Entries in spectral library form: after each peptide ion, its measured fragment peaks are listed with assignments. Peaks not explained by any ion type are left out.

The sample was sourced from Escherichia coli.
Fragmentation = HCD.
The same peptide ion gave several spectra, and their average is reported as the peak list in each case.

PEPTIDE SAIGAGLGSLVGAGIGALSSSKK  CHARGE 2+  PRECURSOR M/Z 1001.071
439.232 ... 233 = b6-H2O
457.242 ... 185 = b6
536.303 ... 187 = y5
609.342 ... 209 = b8-H2O
777.448 ... 273 = y8
801.464 ... 144 = y18++
865.499 ... 276 = y20++
922.039 ... 161 = y21++
947.563 ... 316 = y10
992.065 ... 192 = p-H2O++
1018.597 ... 148 = y11
1075.619 ... 1000 = y12
1174.687 ... 596 = y13
1287.774 ... 211 = y14
1374.814 ... 208 = y15
1431.828 ... 852 = y16
1601.932 ... 305 = y18
Estimated confidence: firm, 99%

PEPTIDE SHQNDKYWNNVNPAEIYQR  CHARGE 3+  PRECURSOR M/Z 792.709
175.119 ... 189 = y1
225.098 ... 539 = b2
283.140 ... 157 = int(NPA)
353.155 ... 99 = b3
438.732 ... 113 = y7++
466.242 ... 104 = y3
579.322 ... 136 = y4
708.367 ... 176 = y5
779.406 ... 176 = y6
876.456 ... 1000 = y7
973.473 ... 111 = y8-NH3
990.500 ... 564 = y8
1317.654 ... 156 = y11
Estimated confidence: firm, 99%

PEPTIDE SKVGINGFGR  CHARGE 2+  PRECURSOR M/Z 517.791
120.081 ... 22 = F immonium
129.103 ... 1000 = int(VG-CO)
157.098 ... 40 = int(VG)
158.093 ... 32 = y1-NH3
171.113 ... 46 = int(GI)
175.119 ... 109 = y1
198.124 ... 86 = b2-H2O
199.108 ... 34 = b2-NH3
216.135 ... 406 = b2
228.135 ... 26 = int(IN)
232.141 ... 24 = y2
297.193 ... 120 = b3-H2O
315.203 ... 178 = b3
372.225 ... 26 = b4
436.231 ... 69 = y4
474.275 ... 63 = y9++
533.249 ... 41 = y5-NH3
550.274 ... 194 = y5
663.358 ... 95 = y6
703.354 ... 39 = y7-NH3
720.380 ... 879 = y7
802.424 ... 32 = y8-NH3
819.448 ... 864 = y8
Estimated confidence: firm, 99%